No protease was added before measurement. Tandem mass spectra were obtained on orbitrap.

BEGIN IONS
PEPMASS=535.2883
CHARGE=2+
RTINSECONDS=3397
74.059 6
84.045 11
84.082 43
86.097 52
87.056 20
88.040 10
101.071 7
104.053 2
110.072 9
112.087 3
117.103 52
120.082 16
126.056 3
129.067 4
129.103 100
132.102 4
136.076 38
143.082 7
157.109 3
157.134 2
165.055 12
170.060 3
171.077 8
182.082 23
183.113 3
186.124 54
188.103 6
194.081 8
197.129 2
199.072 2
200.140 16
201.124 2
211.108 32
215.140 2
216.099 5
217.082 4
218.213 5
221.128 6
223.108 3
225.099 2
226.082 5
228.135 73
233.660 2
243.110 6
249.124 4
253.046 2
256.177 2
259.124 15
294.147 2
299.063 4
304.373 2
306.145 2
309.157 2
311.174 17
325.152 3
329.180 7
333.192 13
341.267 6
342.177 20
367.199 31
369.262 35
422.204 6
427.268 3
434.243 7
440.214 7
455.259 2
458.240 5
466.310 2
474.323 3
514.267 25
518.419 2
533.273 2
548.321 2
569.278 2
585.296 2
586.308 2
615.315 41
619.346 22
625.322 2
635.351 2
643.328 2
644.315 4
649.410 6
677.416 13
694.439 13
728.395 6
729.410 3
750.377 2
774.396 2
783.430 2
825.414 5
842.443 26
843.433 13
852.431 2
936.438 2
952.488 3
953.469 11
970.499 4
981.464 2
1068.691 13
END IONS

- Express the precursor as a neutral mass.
  Using (m/z − 1.00728) × 2, the mass is 1068.562 Da.

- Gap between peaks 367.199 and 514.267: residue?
  With a residue mass of 147.068, phenylalanine (F) matches the gap of 147.068.

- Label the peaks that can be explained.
  b2 (228.14); immonium L/I (86.10); immonium K-NH3 (84.08); y5 (615.32); immonium Y (136.08); b2-NH3 (211.11); y3 (367.20); y7 (842.44); y4 (514.27); y1 (182.08); b3 (342.18); immonium N (87.06); a2 (200.14); immonium F (120.08); int(FGK) (333.19); y8-NH3 (953.47); immonium Q-NH3 (84.05); immonium Q (101.07); int(TFGK) (434.24); immonium T (74.06); y6 (728.40); y7-NH3 (825.41); y4-NH3 2+ (249.12); y8 (970.50); y8-H2O (952.49); b3-NH3 (325.15); a4 (427.27); int(TFG) (306.15); b4 (455.26)

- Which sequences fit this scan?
  VQNITFGKY
Estimated confidence: 0.99

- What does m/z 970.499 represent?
  The identity of the m/z 970.499 peak is y8: the last 8 residues (QNITFGKY), charge 1+.

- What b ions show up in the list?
  b2, b3 and b4.